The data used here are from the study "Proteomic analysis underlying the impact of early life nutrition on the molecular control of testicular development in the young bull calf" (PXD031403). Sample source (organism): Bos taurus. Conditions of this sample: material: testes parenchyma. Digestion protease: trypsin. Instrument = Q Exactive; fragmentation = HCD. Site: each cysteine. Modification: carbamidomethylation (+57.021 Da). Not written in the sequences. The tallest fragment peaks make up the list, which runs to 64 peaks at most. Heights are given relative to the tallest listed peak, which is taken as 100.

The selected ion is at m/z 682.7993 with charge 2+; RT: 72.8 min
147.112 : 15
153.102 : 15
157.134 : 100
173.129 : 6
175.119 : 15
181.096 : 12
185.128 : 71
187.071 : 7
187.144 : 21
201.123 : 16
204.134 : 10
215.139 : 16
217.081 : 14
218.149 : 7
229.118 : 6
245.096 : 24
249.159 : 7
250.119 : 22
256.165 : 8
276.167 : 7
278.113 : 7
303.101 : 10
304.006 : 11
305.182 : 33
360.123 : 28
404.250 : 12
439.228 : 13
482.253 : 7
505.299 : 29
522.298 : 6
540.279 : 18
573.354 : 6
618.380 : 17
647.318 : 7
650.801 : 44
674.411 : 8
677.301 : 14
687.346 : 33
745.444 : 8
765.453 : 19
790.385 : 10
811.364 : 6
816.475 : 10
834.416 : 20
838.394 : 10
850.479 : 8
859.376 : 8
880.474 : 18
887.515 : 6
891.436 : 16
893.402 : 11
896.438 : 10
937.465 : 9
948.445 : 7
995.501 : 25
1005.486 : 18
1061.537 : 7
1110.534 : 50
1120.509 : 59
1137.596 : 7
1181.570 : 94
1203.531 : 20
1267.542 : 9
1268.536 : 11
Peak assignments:
y9: 1120.509
precursor-64(2+): 650.801
y5: 687.346
b3: 360.123
b2: 245.096
y6: 834.416
y4: 540.279
y8: 1005.486
y1: 175.119
y3: 439.228
b2-64: 181.096
y10 M+1: 1268.536
y10: 1267.542
y2: 276.167
Likeliest peptide: PM[Oxidation]DGNFFTYTR
Confidence: strong
Other contenders: P[Oxidation]MDGNFFTYTR (very weak)
The fragments leave the site open.
Modifications: oxidation on M2
Monoisotopic mass: 1363.5867 Da
Precursor mass error: -1.9 ppm
Share of listed intensity explained: 26%
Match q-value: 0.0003
Species: Bos taurus
Residues the ladder does not order: G4-N5